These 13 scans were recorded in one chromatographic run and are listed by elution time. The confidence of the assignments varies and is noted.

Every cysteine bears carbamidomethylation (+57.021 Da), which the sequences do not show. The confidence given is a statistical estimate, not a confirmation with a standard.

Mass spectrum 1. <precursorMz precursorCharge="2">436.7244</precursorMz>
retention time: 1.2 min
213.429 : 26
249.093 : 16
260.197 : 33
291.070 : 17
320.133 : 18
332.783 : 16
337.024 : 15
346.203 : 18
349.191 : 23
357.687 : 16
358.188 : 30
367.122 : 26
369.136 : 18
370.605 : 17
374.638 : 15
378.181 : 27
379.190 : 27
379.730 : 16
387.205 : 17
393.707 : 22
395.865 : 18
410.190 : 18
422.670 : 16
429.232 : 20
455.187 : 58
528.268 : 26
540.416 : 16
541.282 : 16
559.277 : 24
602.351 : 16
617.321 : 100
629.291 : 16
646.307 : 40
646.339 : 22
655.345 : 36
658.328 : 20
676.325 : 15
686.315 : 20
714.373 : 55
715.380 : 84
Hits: no confident match

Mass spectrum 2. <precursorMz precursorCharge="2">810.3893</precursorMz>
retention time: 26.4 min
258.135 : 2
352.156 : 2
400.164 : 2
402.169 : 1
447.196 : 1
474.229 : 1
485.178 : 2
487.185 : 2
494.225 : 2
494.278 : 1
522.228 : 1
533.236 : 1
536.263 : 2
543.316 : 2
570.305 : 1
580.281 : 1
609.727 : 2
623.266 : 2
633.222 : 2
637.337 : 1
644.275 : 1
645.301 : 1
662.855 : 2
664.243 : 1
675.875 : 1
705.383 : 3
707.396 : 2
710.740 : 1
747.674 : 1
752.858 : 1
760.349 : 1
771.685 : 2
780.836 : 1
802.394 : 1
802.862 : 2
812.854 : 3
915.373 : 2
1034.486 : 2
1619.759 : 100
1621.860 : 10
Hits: unknown

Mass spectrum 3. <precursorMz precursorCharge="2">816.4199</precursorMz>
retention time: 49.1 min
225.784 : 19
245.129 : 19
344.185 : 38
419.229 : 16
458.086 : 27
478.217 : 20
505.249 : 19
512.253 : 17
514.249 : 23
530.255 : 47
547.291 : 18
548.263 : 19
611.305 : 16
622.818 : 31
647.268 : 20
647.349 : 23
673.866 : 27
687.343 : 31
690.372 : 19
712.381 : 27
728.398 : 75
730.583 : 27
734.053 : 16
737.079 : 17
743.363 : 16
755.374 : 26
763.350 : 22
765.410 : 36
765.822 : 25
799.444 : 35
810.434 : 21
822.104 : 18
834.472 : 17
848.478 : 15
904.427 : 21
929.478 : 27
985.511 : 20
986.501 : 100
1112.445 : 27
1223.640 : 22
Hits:
  EGFLTVGEAPGVTAQR | 45%
Peak annotations:
419.229  internal GFLT
530.255  b5-H2O
548.263  b5
647.349  b6
728.398  y7
799.444  y8
904.427  b9
985.511  y10

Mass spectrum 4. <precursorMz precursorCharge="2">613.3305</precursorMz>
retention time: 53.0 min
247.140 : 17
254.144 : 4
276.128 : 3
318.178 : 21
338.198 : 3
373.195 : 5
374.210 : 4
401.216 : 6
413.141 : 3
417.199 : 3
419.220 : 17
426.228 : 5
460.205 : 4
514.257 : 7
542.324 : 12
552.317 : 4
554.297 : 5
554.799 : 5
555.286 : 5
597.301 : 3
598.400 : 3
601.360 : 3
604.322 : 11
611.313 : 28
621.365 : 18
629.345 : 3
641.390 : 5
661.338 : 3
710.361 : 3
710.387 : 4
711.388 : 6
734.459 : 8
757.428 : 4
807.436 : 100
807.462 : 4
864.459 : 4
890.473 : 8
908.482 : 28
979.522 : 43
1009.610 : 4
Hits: no confident match

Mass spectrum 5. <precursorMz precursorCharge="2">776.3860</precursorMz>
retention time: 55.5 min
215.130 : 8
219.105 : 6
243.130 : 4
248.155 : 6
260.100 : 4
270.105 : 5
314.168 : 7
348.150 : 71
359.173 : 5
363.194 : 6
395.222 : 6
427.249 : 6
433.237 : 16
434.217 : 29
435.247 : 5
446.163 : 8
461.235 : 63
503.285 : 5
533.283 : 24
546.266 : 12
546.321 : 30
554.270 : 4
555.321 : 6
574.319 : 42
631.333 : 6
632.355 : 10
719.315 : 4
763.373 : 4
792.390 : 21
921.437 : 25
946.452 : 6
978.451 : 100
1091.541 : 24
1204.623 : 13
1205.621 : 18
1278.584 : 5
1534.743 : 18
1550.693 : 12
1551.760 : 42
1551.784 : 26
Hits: no confident match

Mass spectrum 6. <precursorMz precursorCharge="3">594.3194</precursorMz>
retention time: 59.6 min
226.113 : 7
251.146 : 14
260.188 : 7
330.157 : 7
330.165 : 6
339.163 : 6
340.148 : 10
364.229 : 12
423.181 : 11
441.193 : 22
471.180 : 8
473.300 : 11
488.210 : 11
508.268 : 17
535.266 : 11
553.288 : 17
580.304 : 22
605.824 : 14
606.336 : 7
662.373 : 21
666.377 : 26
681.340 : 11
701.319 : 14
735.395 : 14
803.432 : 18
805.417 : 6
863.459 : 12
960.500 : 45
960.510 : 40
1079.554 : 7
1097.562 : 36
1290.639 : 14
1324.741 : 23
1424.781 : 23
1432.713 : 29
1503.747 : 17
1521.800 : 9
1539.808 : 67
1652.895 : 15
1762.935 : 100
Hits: no peptide assigned

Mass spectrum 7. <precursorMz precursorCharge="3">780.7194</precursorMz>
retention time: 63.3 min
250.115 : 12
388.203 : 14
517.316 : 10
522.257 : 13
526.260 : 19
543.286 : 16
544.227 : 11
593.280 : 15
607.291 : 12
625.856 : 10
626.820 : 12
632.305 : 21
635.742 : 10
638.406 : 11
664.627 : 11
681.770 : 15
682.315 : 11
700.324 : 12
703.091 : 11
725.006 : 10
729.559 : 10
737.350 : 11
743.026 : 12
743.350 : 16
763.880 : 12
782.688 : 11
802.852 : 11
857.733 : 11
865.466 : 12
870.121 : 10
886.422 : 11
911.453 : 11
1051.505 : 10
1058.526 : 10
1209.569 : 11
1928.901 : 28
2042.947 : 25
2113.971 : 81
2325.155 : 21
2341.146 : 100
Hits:
  ILANSAEDDLIFATYAHNAYK | 65%
Peak annotations:
593.280  y10++
632.305  y5
743.026  y20+++
763.880  y13++
1928.901  y17
2042.947  y18
2113.971  y19

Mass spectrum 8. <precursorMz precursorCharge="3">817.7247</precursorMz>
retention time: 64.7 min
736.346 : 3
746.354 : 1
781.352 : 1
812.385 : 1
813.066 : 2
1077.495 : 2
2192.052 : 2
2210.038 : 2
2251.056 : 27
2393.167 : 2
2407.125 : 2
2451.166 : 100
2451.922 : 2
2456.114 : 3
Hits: unknown

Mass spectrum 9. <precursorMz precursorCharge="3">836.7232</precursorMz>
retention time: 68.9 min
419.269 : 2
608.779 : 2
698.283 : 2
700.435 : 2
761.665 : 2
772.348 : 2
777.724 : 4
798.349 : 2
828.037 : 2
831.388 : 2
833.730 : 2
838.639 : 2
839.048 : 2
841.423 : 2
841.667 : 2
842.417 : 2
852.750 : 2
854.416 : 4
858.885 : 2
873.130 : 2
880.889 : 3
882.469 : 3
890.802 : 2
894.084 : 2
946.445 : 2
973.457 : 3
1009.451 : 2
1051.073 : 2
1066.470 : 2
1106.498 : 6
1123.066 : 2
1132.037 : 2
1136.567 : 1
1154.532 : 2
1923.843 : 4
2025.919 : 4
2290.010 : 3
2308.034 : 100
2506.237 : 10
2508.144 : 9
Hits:
  SLPWTYENMGLIYNKDCFEK | 55%
Peak annotations:
608.779  y9++
698.283  y5
880.889  y14++
973.457  b8-H2O
1154.532  y18++
1923.843  y15
2290.010  y18-H2O
2308.034  y18
2508.144  prec

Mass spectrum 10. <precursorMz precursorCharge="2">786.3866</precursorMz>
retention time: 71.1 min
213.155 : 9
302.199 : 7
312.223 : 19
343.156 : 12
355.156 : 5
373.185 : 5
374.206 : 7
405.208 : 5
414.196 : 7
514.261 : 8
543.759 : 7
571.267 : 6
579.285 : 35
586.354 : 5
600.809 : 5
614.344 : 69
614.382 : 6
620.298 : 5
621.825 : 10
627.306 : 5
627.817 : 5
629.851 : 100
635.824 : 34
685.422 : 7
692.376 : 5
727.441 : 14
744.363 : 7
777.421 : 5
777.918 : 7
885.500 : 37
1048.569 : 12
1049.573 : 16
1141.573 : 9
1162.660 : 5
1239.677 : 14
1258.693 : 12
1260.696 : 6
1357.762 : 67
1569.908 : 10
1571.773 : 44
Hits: not identified

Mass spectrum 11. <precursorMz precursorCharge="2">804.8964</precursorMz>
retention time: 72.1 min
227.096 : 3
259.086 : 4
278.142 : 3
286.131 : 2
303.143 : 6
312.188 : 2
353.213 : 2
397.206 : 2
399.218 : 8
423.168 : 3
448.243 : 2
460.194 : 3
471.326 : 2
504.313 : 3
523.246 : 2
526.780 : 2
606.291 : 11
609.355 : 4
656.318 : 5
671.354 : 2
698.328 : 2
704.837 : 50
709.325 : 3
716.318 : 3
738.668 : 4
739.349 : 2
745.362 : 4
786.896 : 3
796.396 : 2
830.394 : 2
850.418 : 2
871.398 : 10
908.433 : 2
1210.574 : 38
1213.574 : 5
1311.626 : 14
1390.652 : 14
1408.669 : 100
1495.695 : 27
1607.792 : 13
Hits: not identified

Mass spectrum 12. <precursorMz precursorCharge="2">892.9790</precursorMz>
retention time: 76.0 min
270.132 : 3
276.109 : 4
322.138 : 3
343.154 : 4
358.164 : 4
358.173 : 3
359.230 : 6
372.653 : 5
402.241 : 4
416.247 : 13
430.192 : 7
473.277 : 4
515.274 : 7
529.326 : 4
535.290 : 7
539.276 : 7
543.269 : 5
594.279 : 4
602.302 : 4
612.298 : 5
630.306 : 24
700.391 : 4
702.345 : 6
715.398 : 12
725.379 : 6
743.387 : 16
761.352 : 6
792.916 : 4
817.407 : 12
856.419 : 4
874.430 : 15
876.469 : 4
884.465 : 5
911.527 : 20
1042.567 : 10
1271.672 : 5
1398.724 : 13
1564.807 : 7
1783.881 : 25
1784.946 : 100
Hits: unidentified

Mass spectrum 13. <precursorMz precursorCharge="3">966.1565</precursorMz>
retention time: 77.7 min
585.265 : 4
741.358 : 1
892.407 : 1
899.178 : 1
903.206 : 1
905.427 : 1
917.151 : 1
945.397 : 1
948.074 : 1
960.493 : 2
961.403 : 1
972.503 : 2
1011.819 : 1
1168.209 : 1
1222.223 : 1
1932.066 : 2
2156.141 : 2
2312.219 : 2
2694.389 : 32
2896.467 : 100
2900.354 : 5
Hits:
  MAPEGVGVVNPAFDVTDHSLVTGIITEK | 60%
Peak annotations:
585.265  b6
741.358  b8
960.493  prec-NH3+++
2156.141  y20
2312.219  y22
2694.389  y26
2896.467  prec

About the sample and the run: The digestion used trypsin.